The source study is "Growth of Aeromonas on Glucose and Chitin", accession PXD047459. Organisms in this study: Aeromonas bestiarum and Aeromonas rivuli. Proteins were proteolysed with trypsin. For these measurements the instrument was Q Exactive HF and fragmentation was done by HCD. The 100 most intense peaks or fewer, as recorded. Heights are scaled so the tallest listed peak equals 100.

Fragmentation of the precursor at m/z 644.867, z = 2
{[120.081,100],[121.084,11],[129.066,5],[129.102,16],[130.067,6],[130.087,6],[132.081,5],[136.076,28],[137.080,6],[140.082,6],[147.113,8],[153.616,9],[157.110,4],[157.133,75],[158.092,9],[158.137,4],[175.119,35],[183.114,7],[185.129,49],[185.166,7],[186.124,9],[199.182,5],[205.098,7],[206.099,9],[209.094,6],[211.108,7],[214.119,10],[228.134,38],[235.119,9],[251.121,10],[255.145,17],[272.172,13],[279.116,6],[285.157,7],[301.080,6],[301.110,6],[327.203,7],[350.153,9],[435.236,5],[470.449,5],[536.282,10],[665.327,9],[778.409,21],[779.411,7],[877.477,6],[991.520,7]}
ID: ALLNVLETYPR (99%)
Formula: C59H97N15O17 | Monoisotopic mass: 1287.7187 Da | Share of listed intensity explained: 57% | Measured neutral mass: 1287.719 Da
Assignments: a2 = 157.133 | b2 = 185.129 | internal LN = 228.134 | y1 = 175.119 | immonium Y = 136.076 | y6 = 778.409 | y2-17 = 255.145 | y2 = 272.172 | internal NV = 214.119 | y4 = 536.282 | internal NV-28 = 186.124 | y5 = 665.327 | y1-17 = 158.092 | internal LNV = 327.203 | y6 isotope = 779.411 | y8 = 991.520 | immonium Y isotope = 137.080 | y7 = 877.477 | y3 = 435.236 | a2 isotope = 158.137